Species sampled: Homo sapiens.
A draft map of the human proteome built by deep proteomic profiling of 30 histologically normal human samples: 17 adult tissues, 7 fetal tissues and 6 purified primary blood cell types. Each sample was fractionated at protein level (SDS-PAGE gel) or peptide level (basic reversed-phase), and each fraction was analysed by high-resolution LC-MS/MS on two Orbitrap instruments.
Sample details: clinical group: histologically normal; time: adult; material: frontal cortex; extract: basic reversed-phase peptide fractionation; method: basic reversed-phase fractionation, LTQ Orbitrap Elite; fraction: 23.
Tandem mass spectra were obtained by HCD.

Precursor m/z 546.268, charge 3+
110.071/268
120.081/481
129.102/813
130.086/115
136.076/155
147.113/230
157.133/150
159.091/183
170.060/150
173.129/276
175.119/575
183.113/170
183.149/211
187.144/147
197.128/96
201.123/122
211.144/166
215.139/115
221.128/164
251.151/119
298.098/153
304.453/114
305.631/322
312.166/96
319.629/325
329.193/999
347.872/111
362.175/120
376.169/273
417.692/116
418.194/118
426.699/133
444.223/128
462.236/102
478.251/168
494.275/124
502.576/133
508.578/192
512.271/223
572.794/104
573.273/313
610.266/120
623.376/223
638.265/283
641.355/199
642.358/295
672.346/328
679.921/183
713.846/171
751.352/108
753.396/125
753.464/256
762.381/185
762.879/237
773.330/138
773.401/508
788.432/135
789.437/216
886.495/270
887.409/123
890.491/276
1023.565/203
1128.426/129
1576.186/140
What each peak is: 110.071 imm H; 159.091 imm W; 175.119 y1; 183.149 a2; 211.144 b2; 312.166 y3-NH3; 329.193 y3; 376.169 b6(2+); 444.223 y4; 512.271 y9(2+); 573.273 y5
Best hit: LPGWC[+57.0215]HLTVEDGPR (99%)
Chemical formula: C72H109N21O21S | Calculated mass: 1635.7828 Da | Backbone bonds with an ion: 7 of 13 | Observed mass: 1635.782 Da | Stretches of unproven order: L1-P2, G3-C5, L7-V9, G12-P13